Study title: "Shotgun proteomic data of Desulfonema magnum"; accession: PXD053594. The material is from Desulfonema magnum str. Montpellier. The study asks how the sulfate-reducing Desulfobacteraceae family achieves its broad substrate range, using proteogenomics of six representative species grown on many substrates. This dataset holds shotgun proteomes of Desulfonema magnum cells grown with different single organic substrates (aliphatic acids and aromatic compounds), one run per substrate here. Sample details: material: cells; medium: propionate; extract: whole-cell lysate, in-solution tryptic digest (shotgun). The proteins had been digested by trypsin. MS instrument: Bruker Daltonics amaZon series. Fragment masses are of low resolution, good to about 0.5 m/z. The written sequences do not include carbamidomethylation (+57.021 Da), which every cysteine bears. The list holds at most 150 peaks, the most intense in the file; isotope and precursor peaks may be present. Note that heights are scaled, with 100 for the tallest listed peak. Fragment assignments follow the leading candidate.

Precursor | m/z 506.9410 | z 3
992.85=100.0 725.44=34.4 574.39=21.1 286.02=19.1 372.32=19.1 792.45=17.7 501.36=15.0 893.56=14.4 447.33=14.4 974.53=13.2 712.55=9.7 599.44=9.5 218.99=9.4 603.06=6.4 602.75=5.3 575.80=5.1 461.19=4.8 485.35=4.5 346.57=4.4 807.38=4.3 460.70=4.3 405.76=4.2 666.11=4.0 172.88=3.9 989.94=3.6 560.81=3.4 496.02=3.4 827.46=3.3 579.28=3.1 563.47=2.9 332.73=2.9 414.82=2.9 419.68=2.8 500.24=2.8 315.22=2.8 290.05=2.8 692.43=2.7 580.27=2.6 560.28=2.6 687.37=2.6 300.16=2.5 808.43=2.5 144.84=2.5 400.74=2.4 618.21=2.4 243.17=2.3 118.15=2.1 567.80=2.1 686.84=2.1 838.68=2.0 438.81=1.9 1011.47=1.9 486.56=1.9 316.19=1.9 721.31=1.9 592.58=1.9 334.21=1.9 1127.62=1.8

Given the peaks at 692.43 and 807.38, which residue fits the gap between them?
Observed 114.95, residue mass 115.03, matched to aspartate (D).

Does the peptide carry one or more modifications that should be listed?
No reportable modification.

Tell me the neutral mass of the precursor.
1517.801 Da; that is (m/z − 1.00728) times 3.

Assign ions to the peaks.
y3 +PAK 315.22
y4 +G 372.32
y5 +L 485.35
y6 +N 599.44
y7 +I 712.55
y8 +D 827.46
b5 579.28
b6 +I 692.43
b7 +D 807.38
b10^2+ +INL 574.39
b11^2+ +G 603.06
precursor-H2O^3+ 501.36
b7 isotope 808.43

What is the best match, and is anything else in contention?
KGMDFIDINLGPAK
Probability correct: 0.99